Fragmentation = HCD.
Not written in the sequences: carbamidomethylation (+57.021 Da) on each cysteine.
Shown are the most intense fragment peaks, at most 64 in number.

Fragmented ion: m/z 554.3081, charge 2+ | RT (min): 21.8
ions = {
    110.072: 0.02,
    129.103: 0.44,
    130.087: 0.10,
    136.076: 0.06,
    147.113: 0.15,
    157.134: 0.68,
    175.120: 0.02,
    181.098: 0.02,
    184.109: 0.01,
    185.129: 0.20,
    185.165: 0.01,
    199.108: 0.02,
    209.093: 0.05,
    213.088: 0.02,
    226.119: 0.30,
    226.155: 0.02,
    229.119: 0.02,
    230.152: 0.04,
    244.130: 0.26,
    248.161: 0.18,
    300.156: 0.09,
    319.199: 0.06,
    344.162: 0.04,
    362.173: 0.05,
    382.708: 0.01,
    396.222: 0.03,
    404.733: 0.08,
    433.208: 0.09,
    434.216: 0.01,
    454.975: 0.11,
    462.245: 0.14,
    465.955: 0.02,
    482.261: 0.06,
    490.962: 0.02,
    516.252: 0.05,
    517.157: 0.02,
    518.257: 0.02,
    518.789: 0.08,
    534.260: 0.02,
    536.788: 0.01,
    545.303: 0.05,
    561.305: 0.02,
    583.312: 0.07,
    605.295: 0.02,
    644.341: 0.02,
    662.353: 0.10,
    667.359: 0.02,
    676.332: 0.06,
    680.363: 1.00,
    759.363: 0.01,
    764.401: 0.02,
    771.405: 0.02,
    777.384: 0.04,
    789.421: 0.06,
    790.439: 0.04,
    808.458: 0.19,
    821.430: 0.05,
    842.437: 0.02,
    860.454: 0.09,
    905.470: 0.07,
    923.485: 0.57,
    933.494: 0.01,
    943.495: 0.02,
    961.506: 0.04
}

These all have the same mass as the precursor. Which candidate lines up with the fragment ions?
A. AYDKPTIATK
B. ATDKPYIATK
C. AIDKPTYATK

(C)

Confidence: confident, 99%
Annotation: 680.363: y6, 157.134: a2, 923.485: y8, 129.103: y1-H2O, 244.130: int(DK), 185.129: b2, 808.458: y7, 248.161: y2, 147.113: y1, 462.245: y8++, 662.353: y6-H2O, 130.087: y1-NH3, 433.208: int(PTYA), 860.454: b8, 300.156: b3, 518.789: y9++, 404.733: y7++, 905.470: y8-H2O, 583.312: y5, 136.076: Imm-Y, 482.261: y4, 789.421: b7, 319.199: y3, 545.303: precursor-H2O++, 362.173: int(PTY), 344.162: int(PTY-H2O), 961.506: b9, 230.152: y2-H2O, 396.222: y7-NH3++, 229.119: int(ID), 534.260: int(PTYAT), 943.495: b9-H2O, 226.155: int(KP), 199.108: int(PT), 181.098: int(PT-H2O), 771.405: b7-H2O, 842.437: b8-H2O